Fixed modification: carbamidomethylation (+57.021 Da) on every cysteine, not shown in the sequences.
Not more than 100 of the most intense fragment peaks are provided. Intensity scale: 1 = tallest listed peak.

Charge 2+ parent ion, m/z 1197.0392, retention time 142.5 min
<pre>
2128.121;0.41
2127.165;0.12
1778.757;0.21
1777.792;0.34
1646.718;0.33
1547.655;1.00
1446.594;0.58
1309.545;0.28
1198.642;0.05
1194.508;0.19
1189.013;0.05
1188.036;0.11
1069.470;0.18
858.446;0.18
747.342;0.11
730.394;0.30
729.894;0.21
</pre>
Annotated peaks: 1194.508 y10; 1309.545 y11; 1446.594 y12; 1547.655 y13; 1646.718 y14; 1777.792 y15; 1069.470 y18^2; 747.342 b7; 1188.036 p-18^2
Proposed sequence: VGVTCVMVTHDQEEAMTMAQR (0.90)
Modifications: only the fixed ones
Calculated monoisotopic mass: 2392.0644 Da
Error: -0.2 ppm
Explained intensity: 67%
Bonds covered: 7 of 20
From protein: Spermidine/putrescine import ATP-binding protein PotA (spuF, Q88CK1)
Protein's organism: Pseudomonas putida
Observed mass: 2392.064 Da

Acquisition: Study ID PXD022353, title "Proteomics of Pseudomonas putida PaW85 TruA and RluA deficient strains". The material is from Pseudomonas putida KT2440. Sample conditions: strain: PaW85 (KT2440 isogenic); material: whole cells; genotype: rluA deletion; medium: M9 glucose + casamino acids; time: mid-log phase. Digestion: trypsin. Spectrometer: LTQ Orbitrap XL.